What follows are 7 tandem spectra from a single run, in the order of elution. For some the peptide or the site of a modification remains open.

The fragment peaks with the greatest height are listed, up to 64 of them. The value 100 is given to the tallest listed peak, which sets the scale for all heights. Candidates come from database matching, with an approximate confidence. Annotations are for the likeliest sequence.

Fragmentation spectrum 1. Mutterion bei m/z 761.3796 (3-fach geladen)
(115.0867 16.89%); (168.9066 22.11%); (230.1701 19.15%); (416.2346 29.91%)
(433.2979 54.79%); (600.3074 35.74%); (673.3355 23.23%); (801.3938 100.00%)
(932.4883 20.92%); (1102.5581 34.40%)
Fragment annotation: y2 +GK(+229.16) 433.2979, y7 932.4883, y9 +P(+15.99)G 1102.5581, y10^2 +P 600.3074, b2 +(+229.16)-GE 416.2346, b5 +P(+15.99)GS 673.3355, b7 +AG 801.3938, whole tag 230.1701
Candidate sequences: {"(+229.16)-GEP(+15.99)GSAGPQGPP(+15.99)GPSGEEGK(+229.16)": "35%", "something else": "65%"}

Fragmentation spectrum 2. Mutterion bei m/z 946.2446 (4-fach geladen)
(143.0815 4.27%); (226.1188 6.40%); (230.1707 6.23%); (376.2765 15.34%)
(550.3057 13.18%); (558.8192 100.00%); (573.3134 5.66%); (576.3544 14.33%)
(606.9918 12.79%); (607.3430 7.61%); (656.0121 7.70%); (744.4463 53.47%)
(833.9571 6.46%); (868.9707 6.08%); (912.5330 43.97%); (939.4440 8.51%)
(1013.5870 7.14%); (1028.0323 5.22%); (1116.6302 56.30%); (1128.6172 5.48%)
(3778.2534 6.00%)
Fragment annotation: y1 +K(+229.16) 376.2765, y3 +AE 576.3544, y5 +PA 744.4463, y7 +PA 912.5330, y8 +T 1013.5870, y9 +D 1128.6172, b6 1116.6302, b6^2 558.8192, b7^2 +P 607.3430, b12^2 833.9571, b16^2 1028.0323, b6-NH3^2 550.3057, b13-NH3^2 868.9707, internal AA 143.0815, whole tag 230.1707
Candidate sequences: {"(+229.16)-TESK(+229.16)PDPPPTSASTEAAATAAAAADTPAPAAEK(+229.16) isolated at M+1": "90%"}
Elemental formula: C154[13C]12H269N38[15N]3O58
Monoisotopic mass: 3779.9674 Da
Protein's organism: Danio rerio

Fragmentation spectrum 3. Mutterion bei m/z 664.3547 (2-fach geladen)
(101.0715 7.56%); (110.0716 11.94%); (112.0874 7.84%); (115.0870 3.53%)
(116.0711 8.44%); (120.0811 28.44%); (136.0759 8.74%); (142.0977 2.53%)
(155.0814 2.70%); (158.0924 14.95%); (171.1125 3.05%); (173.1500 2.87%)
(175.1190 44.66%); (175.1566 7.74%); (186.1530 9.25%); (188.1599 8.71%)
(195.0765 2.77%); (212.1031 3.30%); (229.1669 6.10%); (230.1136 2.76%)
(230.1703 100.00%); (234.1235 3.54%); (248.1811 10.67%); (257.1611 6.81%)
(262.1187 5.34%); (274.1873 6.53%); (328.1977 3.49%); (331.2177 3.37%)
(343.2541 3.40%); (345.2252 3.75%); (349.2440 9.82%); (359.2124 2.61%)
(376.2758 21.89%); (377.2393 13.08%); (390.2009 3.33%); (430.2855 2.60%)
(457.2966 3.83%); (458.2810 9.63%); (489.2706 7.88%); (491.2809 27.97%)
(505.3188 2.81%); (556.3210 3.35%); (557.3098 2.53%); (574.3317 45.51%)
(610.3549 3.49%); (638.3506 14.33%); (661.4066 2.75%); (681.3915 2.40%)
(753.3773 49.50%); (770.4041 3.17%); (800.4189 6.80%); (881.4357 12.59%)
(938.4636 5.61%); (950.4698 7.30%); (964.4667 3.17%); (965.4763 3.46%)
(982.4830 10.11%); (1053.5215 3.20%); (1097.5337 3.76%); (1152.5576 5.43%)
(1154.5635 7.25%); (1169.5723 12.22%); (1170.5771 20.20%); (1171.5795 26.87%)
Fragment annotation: y1 +R 175.1190, y2 +V 274.1873, y3 +A 345.2252, y5 +QT 574.3317, y8 +NFD 950.4698, b1 +(+229.16)-F 377.2393, b2 +N 491.2809, b3 +F 638.3506, b4 +D 753.3773, b5 +Q 881.4357, b6 +T 982.4830, b7 +A 1053.5215, y1-NH3 158.0924, y2-NH3 257.1611, y3-NH3 328.1977, y5-H2O 556.3210, y5-NH3 557.3098, b6-H2O 964.4667, a1 349.2440, a3 610.3549, internal AV 171.1125, internal QT-H2O 212.1031, internal QT 230.1136, internal NF-CO 234.1235, internal NF 262.1187, imm. Q 101.0715, imm. R-NH3 112.0874, imm. F 120.0811, whole tag 230.1703, b6-H2O M+1 965.4763
Candidate sequences: {"(+229.16)-FNFDQTAVR isolated at M+1": "99%"}
Elemental formula: C57[13C]4H92N15[15N]O17
Monoisotopic mass: 1325.6931 Da
Protein's organism: Danio rerio

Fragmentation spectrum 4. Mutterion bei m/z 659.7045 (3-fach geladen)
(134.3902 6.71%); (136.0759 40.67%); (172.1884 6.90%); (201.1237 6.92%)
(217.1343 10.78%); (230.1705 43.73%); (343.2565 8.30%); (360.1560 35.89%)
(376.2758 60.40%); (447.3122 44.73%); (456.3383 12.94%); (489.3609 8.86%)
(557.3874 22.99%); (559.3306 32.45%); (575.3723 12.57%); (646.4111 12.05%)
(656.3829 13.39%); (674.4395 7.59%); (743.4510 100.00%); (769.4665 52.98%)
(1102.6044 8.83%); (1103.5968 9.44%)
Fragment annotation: y1 +K(+229.16) 376.2758, y2 +A 447.3122, y3 +Q 575.3723, y4 +A 646.4111, b1 +(+229.16)-L 343.2565, b2 +L 456.3383, b3 +T 557.3874, b5 +AD 743.4510, b8 +PFD 1102.6044, internal DPF 360.1560, whole tag 230.1705
Candidate sequences: {"(+229.16)-LLTADPFDLDAQAK(+229.16) isolated at M+1": "99%"}
Elemental formula: C84[13C]8H148N18[15N]2O27
Monoisotopic mass: 1975.1032 Da
Protein's organism: Danio rerio

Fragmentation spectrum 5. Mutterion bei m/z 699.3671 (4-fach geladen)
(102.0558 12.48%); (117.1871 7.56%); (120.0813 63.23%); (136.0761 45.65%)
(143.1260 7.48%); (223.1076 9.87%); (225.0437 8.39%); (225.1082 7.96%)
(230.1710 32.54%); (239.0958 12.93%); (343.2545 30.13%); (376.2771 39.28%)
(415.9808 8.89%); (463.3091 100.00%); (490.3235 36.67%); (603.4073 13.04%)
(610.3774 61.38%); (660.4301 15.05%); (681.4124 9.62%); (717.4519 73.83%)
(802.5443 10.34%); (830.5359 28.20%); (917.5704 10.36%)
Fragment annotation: y1 +K(+229.16) 376.2771, y2 +S 463.3091, y3 +F 610.3774, y4 +A 681.4124, b1 +(+229.16)-L 343.2545, b2 +F 490.3235, b3 +I 603.4073, b4 +G 660.4301, b5 +G 717.4519, b6 +L 830.5359, b7 +S 917.5704, a6 802.5443, imm. E 102.0558, imm. F 120.0813, imm. Y 136.0761, whole tag 230.1710
Candidate sequences: {"(+229.16)-LFIGGLSYDTTEQSLEEAFSK(+229.16) isolated at M+1": "98%"}
Elemental formula: C121[13C]8H199N25[15N]2O41
Monoisotopic mass: 2792.4526 Da
Protein's organism: Danio rerio

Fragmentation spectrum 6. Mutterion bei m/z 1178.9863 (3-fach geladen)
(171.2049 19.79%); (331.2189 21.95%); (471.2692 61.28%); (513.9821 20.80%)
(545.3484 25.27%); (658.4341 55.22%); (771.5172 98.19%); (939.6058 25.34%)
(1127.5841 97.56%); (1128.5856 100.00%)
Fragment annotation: y4 471.2692, y10 1127.5841, b1 +(+229.16)-T 331.2189, b3 +IT 545.3484, b4 +I 658.4341, b5 +L 771.5172, b7 +PA 939.6058, y10 M+1 1128.5856
Candidate sequences: {"(+229.16)-TITILPALIQSEPEPIYNAIPLSFPDAQPR isolated at M+1": "60%", "something else": "40%"}

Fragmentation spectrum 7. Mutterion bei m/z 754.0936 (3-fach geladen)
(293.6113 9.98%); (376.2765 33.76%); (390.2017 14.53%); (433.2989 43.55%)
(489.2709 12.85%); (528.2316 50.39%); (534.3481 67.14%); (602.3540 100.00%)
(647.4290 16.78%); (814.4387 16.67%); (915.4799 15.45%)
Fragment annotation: y1 +K(+229.16) 376.2765, y2 +G 433.2989, y3 +T 534.3481, y4 +I 647.4290, b1 +(+229.16)-C(+57.02) 390.2017, b2 +V 489.2709, b3 +L 602.3540, b5 +PD 814.4387, b6 +T 915.4799, internal PDTVD 528.2316
Candidate sequences: {"(+229.16)-C(+57.02)VLPDTVDAAVELITGK(+229.16) isolated at M+1": "99%"}
Elemental formula: C94[13C]8H173N21[15N]2O31S
Monoisotopic mass: 2258.2598 Da
Protein's organism: Danio rerio

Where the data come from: The sample was taken from Danio rerio. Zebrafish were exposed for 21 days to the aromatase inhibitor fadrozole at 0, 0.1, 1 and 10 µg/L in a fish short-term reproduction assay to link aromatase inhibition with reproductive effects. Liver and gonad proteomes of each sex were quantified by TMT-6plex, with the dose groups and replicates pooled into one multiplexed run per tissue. Sample conditions: material: testis; time: 21 days exposure. Enzyme used for proteolysis: trypsin. The spectra were recorded on Q Exactive.